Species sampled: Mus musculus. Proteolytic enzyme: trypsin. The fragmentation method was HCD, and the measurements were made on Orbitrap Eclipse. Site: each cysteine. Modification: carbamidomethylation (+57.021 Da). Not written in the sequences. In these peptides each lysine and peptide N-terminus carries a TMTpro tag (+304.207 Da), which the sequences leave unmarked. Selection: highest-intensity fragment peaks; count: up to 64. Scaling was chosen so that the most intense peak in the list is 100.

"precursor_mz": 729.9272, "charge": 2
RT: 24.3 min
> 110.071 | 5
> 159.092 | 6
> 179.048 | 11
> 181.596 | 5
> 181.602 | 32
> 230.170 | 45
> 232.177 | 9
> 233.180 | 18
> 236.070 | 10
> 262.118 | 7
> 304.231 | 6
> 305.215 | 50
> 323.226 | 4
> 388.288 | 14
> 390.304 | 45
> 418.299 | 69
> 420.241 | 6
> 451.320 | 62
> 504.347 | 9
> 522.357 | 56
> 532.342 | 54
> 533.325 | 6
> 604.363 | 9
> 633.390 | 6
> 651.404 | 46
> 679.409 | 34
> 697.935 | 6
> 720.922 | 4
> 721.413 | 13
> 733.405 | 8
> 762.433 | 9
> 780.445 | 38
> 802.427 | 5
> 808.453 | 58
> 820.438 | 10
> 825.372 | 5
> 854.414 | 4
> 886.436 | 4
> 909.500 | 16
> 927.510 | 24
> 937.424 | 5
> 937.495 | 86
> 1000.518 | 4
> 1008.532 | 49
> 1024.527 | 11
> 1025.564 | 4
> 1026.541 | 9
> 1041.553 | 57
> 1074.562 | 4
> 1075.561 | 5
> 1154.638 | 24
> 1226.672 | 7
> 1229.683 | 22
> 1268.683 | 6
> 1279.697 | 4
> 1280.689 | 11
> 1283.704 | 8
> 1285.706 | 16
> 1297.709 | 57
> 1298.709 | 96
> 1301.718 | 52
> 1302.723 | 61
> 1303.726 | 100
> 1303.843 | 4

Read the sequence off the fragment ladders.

The neutral mass is 1457.840 Da for the 2+ precursor at m/z 729.9272.

y series, C-terminal residue first, counted from water plus a proton (19.018):
y1 451.320: +432.302 = K(+304.21)
y2 522.357: +71.037 = A
y3 651.404: +129.047 = E
y4 780.445: +129.041 = E
y5 927.510: +147.065 = F
y6 1041.553: +114.043 = N
Interval from the last y ion to the full peptide (MH+): 417.29 = L/I with the terminal +304.21

b ladder from the N-terminus, baseline proton = 1.007:
b1 418.299: +417.292 = L/I with the terminal +304.21
b2 532.342: +114.043 = N
b3 679.409: +147.067 = F
b4 808.453: +129.044 = E
b5 937.495: +129.042 = E
b6 1008.532: +71.037 = A
Spacing between the final b ion and MH+ minus water: 432.30 = K(+304.21)

The spectrum matches LNFEEAK, whose calculated mass is 1457.838 Da. Telling L from I takes more than these masses.

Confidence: 98%
Marked peaks: 262.118 (NF internal) | 305.215 (tag ion) | 390.304 (a1) | 418.299 (b1) | 451.320 (y1) | 504.347 (a2) | 522.357 (y2) | 532.342 (b2) | 633.390 (y3-H2O) | 651.404 (y3) | 679.409 (b3) | 720.922 (parent-H2O++) | 721.413 (parent-NH3++) | 762.433 (y4-H2O) | 780.445 (y4) | 808.453 (b4) | 909.500 (y5-H2O) | 927.510 (y5) | 937.495 (b5) | 1008.532 (b6) | 1024.527 (y6-NH3) | 1041.553 (y6)